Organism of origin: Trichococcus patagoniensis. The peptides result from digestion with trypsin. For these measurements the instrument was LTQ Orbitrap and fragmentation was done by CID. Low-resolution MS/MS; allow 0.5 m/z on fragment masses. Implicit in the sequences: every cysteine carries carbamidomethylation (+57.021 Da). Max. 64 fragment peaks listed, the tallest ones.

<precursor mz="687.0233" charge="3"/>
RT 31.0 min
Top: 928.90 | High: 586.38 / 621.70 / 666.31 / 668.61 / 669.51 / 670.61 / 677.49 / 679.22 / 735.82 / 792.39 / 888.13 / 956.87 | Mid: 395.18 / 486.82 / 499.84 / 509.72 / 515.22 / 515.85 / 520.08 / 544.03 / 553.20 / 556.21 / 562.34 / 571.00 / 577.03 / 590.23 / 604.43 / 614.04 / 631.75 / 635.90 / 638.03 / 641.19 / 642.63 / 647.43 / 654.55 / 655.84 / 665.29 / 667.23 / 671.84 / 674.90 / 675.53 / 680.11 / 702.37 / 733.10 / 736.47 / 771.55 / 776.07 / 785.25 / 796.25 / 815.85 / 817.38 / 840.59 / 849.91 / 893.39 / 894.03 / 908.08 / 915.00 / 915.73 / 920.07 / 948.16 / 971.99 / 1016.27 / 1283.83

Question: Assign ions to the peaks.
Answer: 817.38: y7, 888.13: y8, 1016.27: y9, 544.03: y10++, 679.22: y12++, 735.82: y13++, 792.39: y14++, 849.91: y15++, 893.39: y16++, 928.90: y17++, 702.37: b7, 486.82: b9++, 586.38: b11++, 621.70: b12++, 771.55: b15++, 956.87: b18++, 920.07: y17-H2O++, 677.49: b13-H2O++

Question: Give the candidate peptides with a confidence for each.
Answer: TTASDILNRAQAEGNEIQK (confidence 99%)

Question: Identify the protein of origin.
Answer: ATP synthase subunit b (atpF, A0A2T5IN75), residues 79 to 97.

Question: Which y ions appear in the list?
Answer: y7, y8, y9, y10, y12, y13, y14, y15, y16 and y17.